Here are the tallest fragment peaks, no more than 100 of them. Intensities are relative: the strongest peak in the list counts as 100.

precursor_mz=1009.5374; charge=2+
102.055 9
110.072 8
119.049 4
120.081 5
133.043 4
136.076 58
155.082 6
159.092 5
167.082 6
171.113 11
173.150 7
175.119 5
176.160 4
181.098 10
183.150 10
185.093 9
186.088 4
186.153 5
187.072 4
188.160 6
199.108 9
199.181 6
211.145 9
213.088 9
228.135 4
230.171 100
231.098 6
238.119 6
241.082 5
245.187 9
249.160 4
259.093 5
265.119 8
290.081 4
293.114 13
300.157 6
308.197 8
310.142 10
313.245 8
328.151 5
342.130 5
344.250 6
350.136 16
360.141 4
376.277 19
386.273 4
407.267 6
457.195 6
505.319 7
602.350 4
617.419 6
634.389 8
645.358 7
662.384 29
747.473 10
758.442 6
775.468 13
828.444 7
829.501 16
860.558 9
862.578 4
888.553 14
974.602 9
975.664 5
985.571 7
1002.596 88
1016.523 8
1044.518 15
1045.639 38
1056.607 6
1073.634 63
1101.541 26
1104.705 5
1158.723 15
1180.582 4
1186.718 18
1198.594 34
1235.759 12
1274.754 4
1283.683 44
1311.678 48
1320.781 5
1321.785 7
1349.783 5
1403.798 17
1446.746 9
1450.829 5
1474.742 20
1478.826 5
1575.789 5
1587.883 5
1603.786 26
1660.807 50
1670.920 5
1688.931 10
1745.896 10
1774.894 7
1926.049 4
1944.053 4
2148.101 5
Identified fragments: [(245.187, "y2 +IL"), (386.273, "b1 +[TMT6plex]-R"), (602.350, "b3 +ES"), (828.444, "b5 +PE"), (1044.518, "b7 +SE"), (1101.541, "b8 +G"), (1198.594, "b9 +P"), (1311.678, "b10 +I"), (1474.742, "b11 +Y"), (1603.786, "b12 +E"), (1660.807, "b13 +G"), (1180.582, "b9-H2O"), (1016.523, "a7"), (1283.683, "a10"), (1446.746, "a11"), (1575.789, "a12"), (300.157, "int(EGL)"), (350.136, "int(YEG)"), (102.055, "imm E"), (136.076, "imm Y"), (230.171, "tag ion")]
ID: [TMT6plex]-RESPESEGPIYEGLIL
Posterior probability: 99%
Modified residues: a TMT 6/10/11-plex tag on the N-terminus
Formula: C87[13C]4H145N20[15N]O30
Share of listed intensity explained: 40%
Bonds covered: 11 of 15
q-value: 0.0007
From protein: Vacuolar protein sorting-associated protein 35 (VPS35, Q96QK1)
Measured neutral mass: 2017.060 Da

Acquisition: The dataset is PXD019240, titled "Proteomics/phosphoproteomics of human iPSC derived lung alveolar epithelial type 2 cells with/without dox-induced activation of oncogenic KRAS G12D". Sample organism: Homo sapiens. Sample conditions: strain: iPSC line with NKX2-1 GFP and SFTPC tdTomato reporters; material: iPSC-derived alveolar epithelial type 2 cells; genotype: doxycycline-inducible KRAS G12D in AAVS1; extract: whole proteome; tmt mix: doxycycline vs vehicle. Protein digestion was performed with trypsin. The spectra were recorded on Q Exactive HF-X. Processing: isotope clusters collapsed and converted to charge 1; other peaks left as measured.